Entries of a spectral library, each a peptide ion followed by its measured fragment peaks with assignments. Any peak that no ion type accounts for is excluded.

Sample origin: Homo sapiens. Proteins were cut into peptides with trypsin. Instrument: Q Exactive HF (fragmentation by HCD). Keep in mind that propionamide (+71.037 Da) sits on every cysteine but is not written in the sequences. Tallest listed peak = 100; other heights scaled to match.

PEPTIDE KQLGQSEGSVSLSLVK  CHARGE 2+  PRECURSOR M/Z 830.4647
129.1024 100 "y1-18"
130.0862 20 "y1-17"
147.1128 42 "y1"
239.1506 20 "b2-18"
240.1342 22 "b2-17"
242.1503 16 "int. QL"
246.1814 26 "y2"
257.1606 15 "b2"
299.1709 10 "int. QLG"
359.2657 11 "y3"
370.2460 17 "b3"
446.2989 19 "y4"
551.2794 8 "b11^2"
555.3323 12 "b5"
559.3793 8 "y5"
642.3376 17 "b13-18^2"
646.4159 19 "y6"
651.3353 9 "b13^2"
766.4209 9 "y15^2"
771.3979 11 "b7"
889.5386 23 "y9"
915.4591 9 "b9"
1014.5172 19 "b10"
1018.5840 12 "y10"
1083.5302 10 "b11-18"
1101.5518 9 "b11"
1105.6127 34 "y11"
1214.6389 10 "b12"
1233.6714 8 "y12"
1283.6560 14 "b13-18"
1290.6917 47 "y13"
1301.6791 13 "b13"
1403.7812 42 "y14"
1414.7587 16 "b14"
1513.8401 11 "b15"
1514.8267 18 "y15-17"
Certainty: 99%

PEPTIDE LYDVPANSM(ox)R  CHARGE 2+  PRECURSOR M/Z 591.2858
86.0970 63 "imm L/I"
136.0759 57 "imm Y"
175.1190 24 "y1"
249.1601 48 "a2"
277.1552 25 "b2"
279.0972 7 "int. YD"
346.1656 8 "y6^2"
392.1819 84 "b3"
594.2681 4 "y5"
627.3214 88 "y6-64"
674.2992 6 "y6-17"
691.3212 100 "y6"
726.3877 8 "y7-64"
790.3862 9 "y7"
841.4146 27 "y8-64"
842.4048 31 "b8-18"
905.4177 24 "y8"
1068.4834 3 "y9"
Certainty: 99%

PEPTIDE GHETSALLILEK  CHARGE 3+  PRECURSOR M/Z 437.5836
102.0554 7 "imm E"
110.0717 33 "imm H"
129.1024 44 "y1-18"
130.0865 22 "y1-17"
147.1129 63 "y1"
157.1333 9 "int. AL-28"
167.0925 6 "a2"
185.1276 6 "int. AL"
195.0879 29 "b2"
199.1805 62 "int. LL-28"
215.1397 13 "int. LE-28"
227.1755 57 "int. LL"
243.1335 17 "int. LE"
251.6646 6 "y4^2"
258.1454 50 "y2-18"
267.1089 6 "int. HE"
276.1559 55 "y2"
306.1202 5 "b3-18"
324.1304 22 "b3"
340.2600 12 "int. LLI"
356.2191 9 "int. ILE"
389.2399 94 "y3"
425.1755 14 "b4"
469.3027 6 "int. LILE"
494.1994 20 "b5-18"
502.3242 96 "y4"
512.2108 11 "b5"
555.2509 14 "a6"
565.2368 69 "b6-18"
583.2470 100 "b6"
615.4076 73 "y5"
668.3380 15 "a7"
678.3213 22 "b7-18"
696.3317 59 "b7"
728.4915 15 "y6"
809.4127 15 "b8"
Certainty: 99%

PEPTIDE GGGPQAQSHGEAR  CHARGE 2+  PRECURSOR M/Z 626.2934
101.0714 11 "imm Q"
110.0716 10 "imm H"
175.1192 40 "y1"
226.1184 28 "int. PQ"
246.1566 50 "y2"
269.1250 7 "b4"
283.1417 11 "int. GPQ"
357.1885 8 "y3-18"
380.1581 18 "b5-17"
397.1853 12 "b5"
428.2078 9 "y8^2"
432.2195 38 "y4"
450.2135 8 "b6-18"
451.1902 17 "b6-17"
468.2211 23 "b6"
483.7240 17 "y9-17^2"
512.2507 20 "int. PQAQS"
540.7632 66 "y10^2"
569.2755 91 "y5"
597.7842 9 "y12^2"
617.7788 41 "precursor-17^2"
656.3107 79 "y6"
767.3503 13 "y7-17"
784.3698 86 "y7"
820.3696 15 "b9"
855.4072 100 "y8"
966.4450 9 "y9-17"
983.4615 18 "y9"
1006.4305 16 "b11"
Certainty: 99%

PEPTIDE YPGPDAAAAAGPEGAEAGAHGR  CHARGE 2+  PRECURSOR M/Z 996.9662
175.1187 22 "y1"
530.2298 23 "b5"
814.3649 24 "b9"
825.3877 21 "y9"
838.3912 22 "y19^2"
866.8920 27 "y20^2"
867.3991 31 "b10-18"
885.4030 24 "b10"
906.4352 36 "y21-18^2"
915.4346 92 "y21^2"
937.4086 28 "y10-17"
987.9527 57 "precursor-18^2"
1051.4957 49 "y11"
1108.5167 100 "y12"
1179.5520 76 "y13"
1250.5878 82 "y14"
1321.6223 63 "y15"
1392.6500 43 "y16"
1463.6930 35 "y17"
1732.8163 34 "y20"
Certainty: 99%